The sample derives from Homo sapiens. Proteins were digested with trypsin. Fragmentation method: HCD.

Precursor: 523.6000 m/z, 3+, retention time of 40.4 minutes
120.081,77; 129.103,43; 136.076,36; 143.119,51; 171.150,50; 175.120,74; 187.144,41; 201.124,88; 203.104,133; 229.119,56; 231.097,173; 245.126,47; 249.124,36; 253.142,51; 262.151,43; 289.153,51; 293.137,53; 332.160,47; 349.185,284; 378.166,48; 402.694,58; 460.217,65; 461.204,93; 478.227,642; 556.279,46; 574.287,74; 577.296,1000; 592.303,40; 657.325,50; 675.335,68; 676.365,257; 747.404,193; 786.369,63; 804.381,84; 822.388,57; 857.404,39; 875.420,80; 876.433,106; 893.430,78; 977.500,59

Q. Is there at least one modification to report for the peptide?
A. Negative.

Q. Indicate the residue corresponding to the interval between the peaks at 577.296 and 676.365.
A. It works out to 99.069, which fits valine (V) (residue mass 99.068).

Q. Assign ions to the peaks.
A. 175.120 -> y1, 262.151 -> y2, 349.185 -> y3, 478.227 -> y4, 577.296 -> y5, 289.153 -> y5²⁺, 676.365 -> y6, 747.404 -> y7, 876.433 -> y8, 977.500 -> y9, 231.097 -> b2, 378.166 -> b3, 592.303 -> b5, 822.388 -> b7, 893.430 -> b8, 245.126 -> y2-NH3, 332.160 -> y3-NH3, 460.217 -> y4-H2O, 461.204 -> b4-H2O, 574.287 -> b5-H2O, 675.335 -> b6-H2O, 804.381 -> b7-H2O, 875.420 -> b8-H2O, 203.104 -> a2, 201.124 -> int. VE-CO, 229.119 -> int. VE, 249.124 -> int. FT, 120.081 -> imm. F

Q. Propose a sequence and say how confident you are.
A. TEFTLTEAVVESSR, 0.99

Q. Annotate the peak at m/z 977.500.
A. The m/z 977.500 peak is y9, meaning the last 9 residues (TEAVVESSR), charge 1+.

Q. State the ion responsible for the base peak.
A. The peak at m/z 577.296 is assigned to y5, which represents the last 5 residues (VESSR), charge 1+.

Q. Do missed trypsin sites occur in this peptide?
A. There are none.

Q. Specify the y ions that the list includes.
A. y1, y2, y3, y4, y5, y6, y7, y8 and y9.